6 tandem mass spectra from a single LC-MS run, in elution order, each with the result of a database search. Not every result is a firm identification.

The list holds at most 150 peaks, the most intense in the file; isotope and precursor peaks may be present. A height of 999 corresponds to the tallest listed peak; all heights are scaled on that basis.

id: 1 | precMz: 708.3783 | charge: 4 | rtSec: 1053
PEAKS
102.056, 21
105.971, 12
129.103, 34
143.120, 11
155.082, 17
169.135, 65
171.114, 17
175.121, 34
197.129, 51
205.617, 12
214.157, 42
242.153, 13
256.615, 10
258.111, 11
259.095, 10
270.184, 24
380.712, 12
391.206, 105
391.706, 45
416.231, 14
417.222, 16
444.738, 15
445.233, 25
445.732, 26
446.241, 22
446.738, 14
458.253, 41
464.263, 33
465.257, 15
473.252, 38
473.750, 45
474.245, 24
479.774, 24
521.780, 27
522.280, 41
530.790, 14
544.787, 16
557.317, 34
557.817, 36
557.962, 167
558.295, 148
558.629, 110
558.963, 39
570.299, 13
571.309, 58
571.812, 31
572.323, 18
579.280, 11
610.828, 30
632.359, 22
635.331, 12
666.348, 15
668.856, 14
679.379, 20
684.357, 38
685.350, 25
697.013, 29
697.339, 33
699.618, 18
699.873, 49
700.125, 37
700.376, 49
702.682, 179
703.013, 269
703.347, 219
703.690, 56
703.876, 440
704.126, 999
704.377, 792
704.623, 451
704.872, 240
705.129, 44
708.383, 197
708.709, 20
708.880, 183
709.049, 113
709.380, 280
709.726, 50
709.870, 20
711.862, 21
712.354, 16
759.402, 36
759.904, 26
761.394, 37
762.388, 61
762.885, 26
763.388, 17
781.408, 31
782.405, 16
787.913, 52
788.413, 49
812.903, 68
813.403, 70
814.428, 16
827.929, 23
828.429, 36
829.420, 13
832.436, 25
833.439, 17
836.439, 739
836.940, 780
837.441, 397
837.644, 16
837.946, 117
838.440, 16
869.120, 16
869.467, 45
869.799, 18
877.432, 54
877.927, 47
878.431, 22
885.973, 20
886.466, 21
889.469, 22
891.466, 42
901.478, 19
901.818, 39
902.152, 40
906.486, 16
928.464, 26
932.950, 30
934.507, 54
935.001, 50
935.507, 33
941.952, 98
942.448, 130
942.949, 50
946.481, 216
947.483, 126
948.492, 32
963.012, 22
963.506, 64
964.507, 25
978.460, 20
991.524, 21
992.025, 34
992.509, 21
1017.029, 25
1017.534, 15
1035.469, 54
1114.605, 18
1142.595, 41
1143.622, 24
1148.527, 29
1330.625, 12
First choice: QPVRPAEAGGPVPGPPREEKPPEPWR - almost certain
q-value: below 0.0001
Peak annotations:
| m/z | ion |
|---|---|
| 704.13 | precursor-NH3^4 |
| 704.38 | precursor-NH3^4 isotope |
| 836.94 | y14^2 isotope |
| 836.44 | y14^2 |
| 704.62 | precursor-NH3^4 2nd isotope |
| 703.88 | precursor-H2O^4 |
| 837.44 | y14^2 2nd isotope |
| 704.87 | precursor-NH3^4 3rd isotope |
| 946.48 | b10-NH3 |
| 708.38 | precursor^4 |
| 557.96 | y14^3 |
| 558.30 | y14^3 isotope |
| 947.48 | b10-NH3 isotope |
| 837.95 | y14^2 3rd isotope |
| 558.63 | y14^3 2nd isotope |
| 391.21 | y6^2 |
| 169.14 | PV-CO internal |
| 963.51 | b10 |
| 571.31 | b12-H2O^2 |
| 934.51 | y16^2 |
| 787.91 | y13^2 |
| 197.13 | PV internal |
| 935.00 | y16^2 isotope |
| 788.41 | y13^2 isotope |
| 391.71 | y6^2 isotope |
| 473.75 | b10-H2O^2 isotope |
| 458.25 | y3 |
| 1142.60 | b12-NH3 |
| 902.15 | y25^3 2nd isotope |
| 901.82 | y25^3 isotope |
| 558.96 | y14^3 3rd isotope |
| 473.25 | b10-H2O^2 |
| 684.36 | y5 |
| 761.39 | b7-NH3 |
| 759.40 | y12^2 |
| 828.43 | y14-NH3^2 isotope |
| 175.12 | y1 |
| 992.03 | y18^2 isotope |
| 935.51 | a10 |
| 464.26 | b4-NH3 |
| 948.49 | b10-NH3 2nd isotope |
| 571.81 | b12-H2O^2 isotope |
| 781.41 | y6 |
| 521.78 | b11-H2O^2 |
| 445.73 | b9-NH3^2 isotope |
| 759.90 | y12^2 isotope |
| 1017.03 | b20-NH3^2 |
| 445.23 | b9-NH3^2 |
| 832.44 | b8-NH3 |
| 964.51 | b10 isotope |
| 827.93 | y14-NH3^2 |
| 963.01 | y17^2 |
| 632.36 | b6-NH3 |
| 991.52 | y18^2 |
| 102.06 | E immonium |
| 885.97 | y15^2 |
| 901.48 | y25^3 |
| 833.44 | b8-NH3 isotope |
| 155.08 | GP internal |
| 782.41 | y6 isotope |
| 906.49 | b9 |
| 1017.53 | b20-NH3^2 isotope |
| 444.74 | b9-H2O^2 |
| 666.35 | y5-H2O |
| 530.79 | b11^2 |
| 416.23 | b8-H2O^2 |
| 380.71 | b7-H2O^2 |
| 258.11 | EAG internal |
| 259.10 | EE internal |

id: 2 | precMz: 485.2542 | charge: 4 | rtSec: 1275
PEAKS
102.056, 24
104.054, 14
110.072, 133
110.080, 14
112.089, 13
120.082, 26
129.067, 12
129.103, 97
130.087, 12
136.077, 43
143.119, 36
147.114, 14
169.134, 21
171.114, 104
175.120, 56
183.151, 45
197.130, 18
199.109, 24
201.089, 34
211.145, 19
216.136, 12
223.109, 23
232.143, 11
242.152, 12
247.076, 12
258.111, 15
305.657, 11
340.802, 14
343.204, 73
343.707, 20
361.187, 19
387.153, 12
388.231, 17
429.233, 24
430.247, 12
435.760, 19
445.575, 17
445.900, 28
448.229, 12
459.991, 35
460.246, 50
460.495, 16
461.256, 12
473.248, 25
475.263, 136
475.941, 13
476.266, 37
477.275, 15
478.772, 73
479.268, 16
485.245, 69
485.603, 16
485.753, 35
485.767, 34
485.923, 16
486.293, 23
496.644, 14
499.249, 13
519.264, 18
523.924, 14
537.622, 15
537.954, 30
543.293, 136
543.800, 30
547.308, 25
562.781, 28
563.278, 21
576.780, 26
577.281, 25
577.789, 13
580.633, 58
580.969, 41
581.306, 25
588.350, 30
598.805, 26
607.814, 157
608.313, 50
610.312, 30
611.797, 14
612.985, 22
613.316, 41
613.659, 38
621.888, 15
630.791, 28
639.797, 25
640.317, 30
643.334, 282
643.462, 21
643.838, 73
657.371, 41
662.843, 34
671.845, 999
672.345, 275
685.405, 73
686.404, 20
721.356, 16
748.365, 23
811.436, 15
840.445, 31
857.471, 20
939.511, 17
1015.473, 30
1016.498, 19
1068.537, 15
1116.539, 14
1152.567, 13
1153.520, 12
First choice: TPEGEFRDIAHPISAAAR - almost certain
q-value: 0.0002
Peak annotations:
| m/z | ion |
|---|---|
| 475.26 | y5 |
| 110.07 | H immonium |
| 171.11 | a2 |
| 685.41 | y7 |
| 343.20 | y7^2 |
| 580.63 | y16^3 |
| 175.12 | y1 |
| 460.25 | y17^4 isotope |
| 613.32 | y17^3 isotope |
| 580.97 | y16^3 isotope |
| 476.27 | y5 isotope |
| 459.99 | y17^4 |
| 588.35 | y6 |
| 120.08 | F immonium |
| 581.31 | y16^3 2nd isotope |
| 102.06 | E immonium |
| 199.11 | b2 |
| 612.99 | y17^3 |
| 343.71 | y7^2 isotope |
| 686.40 | y7 isotope |
| 388.23 | y4 |
| 460.50 | y17^4 2nd isotope |
| 537.62 | y15^3 |
| 1116.54 | b10 |
| 112.09 | R-NH3 immonium |

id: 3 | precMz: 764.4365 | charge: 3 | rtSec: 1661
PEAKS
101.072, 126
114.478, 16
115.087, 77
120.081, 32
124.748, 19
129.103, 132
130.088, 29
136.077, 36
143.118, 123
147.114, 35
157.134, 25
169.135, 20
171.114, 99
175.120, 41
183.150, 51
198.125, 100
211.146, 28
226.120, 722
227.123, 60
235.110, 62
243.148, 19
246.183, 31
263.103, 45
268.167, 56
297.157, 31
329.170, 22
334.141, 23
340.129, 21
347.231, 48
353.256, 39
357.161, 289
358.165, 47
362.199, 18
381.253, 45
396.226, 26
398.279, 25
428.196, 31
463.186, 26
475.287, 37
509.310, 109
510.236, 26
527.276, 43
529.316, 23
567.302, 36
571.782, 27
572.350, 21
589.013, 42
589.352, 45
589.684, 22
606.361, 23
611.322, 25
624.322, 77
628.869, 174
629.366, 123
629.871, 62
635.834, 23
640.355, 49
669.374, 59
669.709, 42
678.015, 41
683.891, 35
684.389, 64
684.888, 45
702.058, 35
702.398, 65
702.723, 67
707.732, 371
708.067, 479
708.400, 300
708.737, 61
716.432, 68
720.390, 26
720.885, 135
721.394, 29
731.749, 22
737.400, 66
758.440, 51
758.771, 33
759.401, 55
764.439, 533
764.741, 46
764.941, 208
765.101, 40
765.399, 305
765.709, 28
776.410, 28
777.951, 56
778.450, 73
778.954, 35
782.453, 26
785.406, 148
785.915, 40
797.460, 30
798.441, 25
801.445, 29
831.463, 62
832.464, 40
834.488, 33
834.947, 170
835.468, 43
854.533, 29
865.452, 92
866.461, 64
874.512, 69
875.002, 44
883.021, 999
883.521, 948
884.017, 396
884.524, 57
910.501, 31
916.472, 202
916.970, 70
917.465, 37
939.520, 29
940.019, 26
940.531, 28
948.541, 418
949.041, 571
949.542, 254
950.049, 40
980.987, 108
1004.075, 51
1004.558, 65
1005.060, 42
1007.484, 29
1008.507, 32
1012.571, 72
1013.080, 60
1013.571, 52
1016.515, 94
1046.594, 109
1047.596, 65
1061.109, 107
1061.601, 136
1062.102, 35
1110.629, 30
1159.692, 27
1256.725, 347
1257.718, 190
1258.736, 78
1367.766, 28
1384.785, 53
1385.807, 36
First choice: VAPQMPLGLQPLSKDQIQTVK - almost certain
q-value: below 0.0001
Peak annotations:
| m/z | ion |
|---|---|
| 883.02 | y16^2 |
| 883.52 | y16^2 isotope |
| 949.04 | y17^2 isotope |
| 764.44 | precursor^3 |
| 708.07 | y19^3 isotope |
| 948.54 | y17^2 |
| 884.02 | y16^2 2nd isotope |
| 707.73 | y19^3 |
| 1256.73 | y11 |
| 708.40 | y19^3 2nd isotope |
| 357.16 | PQM internal |
| 949.54 | y17^2 2nd isotope |
| 1257.72 | y11 isotope |
| 628.87 | y11^2 |
| 129.10 | y1-H2O |
| 101.07 | Q immonium |
| 143.12 | a2 |
| 629.37 | y11^2 isotope |
| 509.31 | PLGLQ internal |
| 1046.59 | y9 |
| 171.11 | b2 |
| 624.32 | b6 |
| 778.45 | y14^2 isotope |
| 1012.57 | y18^2 |
| 874.51 | y16-NH3^2 |
| 716.43 | y6 |
| 737.40 | b7 |
| 1047.60 | y9 isotope |
| 684.39 | y12-NH3^2 |
| 629.87 | y11^2 2nd isotope |
| 831.46 | y7 |
| 708.74 | y19^3 3rd isotope |
| 1013.08 | y18^2 isotope |
| 884.52 | y16^2 3rd isotope |
| 268.17 | b3 |
| 777.95 | y14^2 |
| 1384.79 | y12 |
| 758.44 | precursor-H2O^3 |
| 347.23 | y3 |
| 358.17 | PQM internal isotope |
| 684.89 | y12-NH3^2 isotope |
| 381.25 | PLGL internal |
| 832.46 | y7 isotope |
| 950.05 | y17^2 3rd isotope |
| 475.29 | y4 |
| 567.30 | PQMPL internal |
| 683.89 | y12-H2O^2 |
| 147.11 | y1 |
| 778.95 | y14^2 2nd isotope |
| 834.49 | y15^2 |
| 758.77 | precursor-H2O^3 isotope |
| 428.20 | APQM internal |
| 246.18 | y2 |
| 297.16 | APQ internal |
| 130.09 | y1-NH3 |
| 776.41 | b8-H2O |
| 1367.77 | y12-NH3 |
| 396.23 | b4 |
| 606.36 | PLGLQP internal |

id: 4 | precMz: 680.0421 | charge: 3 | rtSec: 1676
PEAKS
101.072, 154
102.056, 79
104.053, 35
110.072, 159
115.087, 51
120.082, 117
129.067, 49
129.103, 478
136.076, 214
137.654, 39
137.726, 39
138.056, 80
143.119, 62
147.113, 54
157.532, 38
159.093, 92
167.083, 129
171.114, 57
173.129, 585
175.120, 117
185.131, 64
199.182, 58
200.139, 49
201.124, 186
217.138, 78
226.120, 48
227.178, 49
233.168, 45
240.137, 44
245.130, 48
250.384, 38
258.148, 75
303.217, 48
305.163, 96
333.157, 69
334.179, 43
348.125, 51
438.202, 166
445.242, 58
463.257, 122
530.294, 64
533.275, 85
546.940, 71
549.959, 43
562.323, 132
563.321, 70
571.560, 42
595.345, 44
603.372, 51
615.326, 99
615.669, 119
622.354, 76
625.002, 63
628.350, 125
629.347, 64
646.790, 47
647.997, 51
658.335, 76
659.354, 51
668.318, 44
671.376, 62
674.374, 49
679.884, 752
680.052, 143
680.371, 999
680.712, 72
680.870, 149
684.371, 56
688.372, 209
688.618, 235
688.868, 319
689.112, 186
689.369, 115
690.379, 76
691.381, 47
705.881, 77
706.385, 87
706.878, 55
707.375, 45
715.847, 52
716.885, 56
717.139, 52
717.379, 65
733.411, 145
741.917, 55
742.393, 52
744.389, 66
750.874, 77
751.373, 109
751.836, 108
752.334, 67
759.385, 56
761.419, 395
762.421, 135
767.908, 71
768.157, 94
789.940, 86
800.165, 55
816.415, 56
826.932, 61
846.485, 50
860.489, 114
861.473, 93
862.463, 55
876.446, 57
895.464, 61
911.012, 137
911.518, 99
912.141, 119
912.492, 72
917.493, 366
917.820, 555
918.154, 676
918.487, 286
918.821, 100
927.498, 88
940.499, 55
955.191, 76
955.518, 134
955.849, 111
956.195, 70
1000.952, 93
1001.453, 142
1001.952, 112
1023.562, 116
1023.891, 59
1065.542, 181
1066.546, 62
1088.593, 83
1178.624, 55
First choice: LKAWEPPQDLVAQVSTQK - highly likely
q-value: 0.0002
Peak annotations:
| m/z | ion |
|---|---|
| 129.10 | y1-H2O |
| 761.42 | y7 |
| 1065.54 | b9 |
| 101.07 | Q immonium |
| 762.42 | y7 isotope |
| 562.32 | y5 |
| 628.35 | b5 |
| 463.26 | y4 |
| 860.49 | y8 |
| 159.09 | W immonium |
| 706.39 | y13^2 isotope |
| 533.28 | b9^2 |
| 1088.59 | y10 |
| 102.06 | E immonium |
| 705.88 | y13^2 |
| 258.15 | y2-NH3 |
| 563.32 | y5 isotope |
| 744.39 | y7-NH3 |
| 1066.55 | b9 isotope |
| 445.24 | y4-H2O |
| 1178.62 | b10 |
| 147.11 | y1 |
| 674.37 | precursor-NH3^3 |

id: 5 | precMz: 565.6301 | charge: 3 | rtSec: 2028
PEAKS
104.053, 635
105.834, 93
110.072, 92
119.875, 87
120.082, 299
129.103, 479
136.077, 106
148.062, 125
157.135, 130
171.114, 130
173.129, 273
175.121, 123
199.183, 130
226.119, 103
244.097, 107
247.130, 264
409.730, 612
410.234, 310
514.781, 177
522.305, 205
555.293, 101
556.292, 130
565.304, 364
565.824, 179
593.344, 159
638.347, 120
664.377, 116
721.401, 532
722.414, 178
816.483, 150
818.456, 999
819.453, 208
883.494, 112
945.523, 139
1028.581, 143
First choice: MSEILATMPGAAYIAR - highly likely
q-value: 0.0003
Peak annotations:
| m/z | ion |
|---|---|
| 818.46 | y8 |
| 104.05 | M immonium |
| 409.73 | y8^2 |
| 721.40 | y7 |
| 410.23 | y8^2 isotope |
| 819.45 | y8 isotope |
| 522.31 | y4 |
| 593.34 | y5 |
| 175.12 | y1 |
| 664.38 | y6 |
| 136.08 | Y immonium |
| 226.12 | PGA internal |

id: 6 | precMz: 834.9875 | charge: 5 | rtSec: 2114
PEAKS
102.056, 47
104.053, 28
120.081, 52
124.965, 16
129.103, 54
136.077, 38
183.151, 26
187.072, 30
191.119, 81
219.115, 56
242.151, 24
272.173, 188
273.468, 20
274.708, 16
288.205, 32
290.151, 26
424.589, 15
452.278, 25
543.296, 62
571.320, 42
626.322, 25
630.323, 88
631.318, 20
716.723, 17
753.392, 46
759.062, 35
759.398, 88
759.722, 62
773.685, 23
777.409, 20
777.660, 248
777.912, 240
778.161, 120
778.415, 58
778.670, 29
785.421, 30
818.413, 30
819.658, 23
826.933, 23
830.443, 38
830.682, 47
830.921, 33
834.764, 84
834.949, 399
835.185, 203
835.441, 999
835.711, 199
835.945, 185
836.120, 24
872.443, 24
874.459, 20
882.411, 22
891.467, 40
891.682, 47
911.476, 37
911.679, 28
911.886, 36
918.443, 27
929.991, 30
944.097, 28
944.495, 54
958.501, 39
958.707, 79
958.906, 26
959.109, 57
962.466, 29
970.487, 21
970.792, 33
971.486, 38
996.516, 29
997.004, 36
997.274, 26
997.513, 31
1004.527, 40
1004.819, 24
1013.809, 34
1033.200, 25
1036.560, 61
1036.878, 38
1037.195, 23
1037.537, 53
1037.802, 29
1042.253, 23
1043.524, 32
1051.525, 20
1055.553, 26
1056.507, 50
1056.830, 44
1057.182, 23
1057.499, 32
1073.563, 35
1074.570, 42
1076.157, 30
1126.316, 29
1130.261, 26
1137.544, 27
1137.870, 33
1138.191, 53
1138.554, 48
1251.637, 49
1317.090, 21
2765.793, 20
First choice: LRLYDGEDVEGFNQKDLKDLMQEGDEEGEGMSGVDPR - about even
Peak annotations:
| m/z | ion |
|---|---|
| 272.17 | y2 |
| 630.32 | y6 |
| 543.30 | y5 |
| 120.08 | F immonium |
| 1056.51 | b27^3 |
| 102.06 | E immonium |
| 136.08 | Y immonium |
| 997.00 | b17^2 |
| 911.89 | y17^2 |
| 1137.87 | b30^3 isotope |
| 1043.52 | b9-H2O |
| 997.51 | b17^2 isotope |
| 962.47 | b8 |
| 104.05 | M immonium |
| 1137.54 | b30^3 |
| 970.49 | b25^3 |

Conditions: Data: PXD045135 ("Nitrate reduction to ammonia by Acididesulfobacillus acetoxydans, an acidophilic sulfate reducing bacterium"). The sample was sourced from Acididesulfobacillus acetoxydans. Sample conditions: strain: DSM 29876; material: cells; medium: anoxic basal medium with glycerol and yeast extract; time: mid-exponential phase; treatment: sulfate as electron acceptor (20 mM sulfate). Protein digestion was performed with trypsin. Instrument: Orbitrap Exploris 480, HCD.